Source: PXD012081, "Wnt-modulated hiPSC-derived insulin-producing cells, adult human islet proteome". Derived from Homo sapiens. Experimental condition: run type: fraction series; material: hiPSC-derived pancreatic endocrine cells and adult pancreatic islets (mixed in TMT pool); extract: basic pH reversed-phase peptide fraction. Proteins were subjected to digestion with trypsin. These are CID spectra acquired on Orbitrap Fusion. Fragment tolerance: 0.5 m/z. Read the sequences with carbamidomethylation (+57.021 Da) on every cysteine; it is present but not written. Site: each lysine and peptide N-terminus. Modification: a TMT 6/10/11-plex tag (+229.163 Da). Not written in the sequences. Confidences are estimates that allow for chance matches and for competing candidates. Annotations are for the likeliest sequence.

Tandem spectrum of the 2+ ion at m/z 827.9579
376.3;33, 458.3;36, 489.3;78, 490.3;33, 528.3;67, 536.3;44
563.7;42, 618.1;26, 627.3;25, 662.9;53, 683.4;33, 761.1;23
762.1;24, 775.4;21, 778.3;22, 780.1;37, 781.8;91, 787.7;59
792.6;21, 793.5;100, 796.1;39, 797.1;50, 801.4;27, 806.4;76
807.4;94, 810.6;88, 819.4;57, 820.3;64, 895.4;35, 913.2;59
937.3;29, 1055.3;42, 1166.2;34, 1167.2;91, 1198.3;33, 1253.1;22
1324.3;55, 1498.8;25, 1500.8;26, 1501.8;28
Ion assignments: 376.3 -> y1, 489.3 -> y2, 762.1 -> y5, 458.3 -> b2, 806.4 -> b5, 778.3 -> a5, 490.3 -> y2+i
Possible peptides:
1. IDNFSSGTDIK | 0.75
2. other | 0.25
Measured neutral mass: 1653.901 Da